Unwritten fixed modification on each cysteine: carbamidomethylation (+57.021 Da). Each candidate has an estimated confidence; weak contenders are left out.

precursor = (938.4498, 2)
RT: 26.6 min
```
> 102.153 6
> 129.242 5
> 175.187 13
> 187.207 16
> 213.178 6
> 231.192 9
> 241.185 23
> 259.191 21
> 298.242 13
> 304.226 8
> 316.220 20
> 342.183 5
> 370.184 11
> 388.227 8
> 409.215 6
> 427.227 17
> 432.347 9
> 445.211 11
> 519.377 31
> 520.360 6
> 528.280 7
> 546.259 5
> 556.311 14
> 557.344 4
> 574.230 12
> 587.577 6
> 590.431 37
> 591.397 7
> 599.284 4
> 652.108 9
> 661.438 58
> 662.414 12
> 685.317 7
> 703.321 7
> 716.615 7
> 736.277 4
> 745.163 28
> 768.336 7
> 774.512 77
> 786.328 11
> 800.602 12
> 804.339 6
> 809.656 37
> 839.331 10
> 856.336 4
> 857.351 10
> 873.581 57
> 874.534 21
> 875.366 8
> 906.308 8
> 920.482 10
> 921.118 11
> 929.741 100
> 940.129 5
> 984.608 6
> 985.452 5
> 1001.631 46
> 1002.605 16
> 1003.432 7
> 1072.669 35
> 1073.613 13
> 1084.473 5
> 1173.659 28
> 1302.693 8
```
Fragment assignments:
* 1173.66 = y(11)
* 1302.69 = y(12)
Best hit: EEEGEETAQVLAASKER (tentative)

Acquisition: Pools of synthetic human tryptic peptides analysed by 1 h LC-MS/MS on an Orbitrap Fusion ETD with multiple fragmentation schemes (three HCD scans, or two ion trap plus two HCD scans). Conditions of this sample: run type: standard. Frag. method: HCD. Sample: chemically synthesised peptides.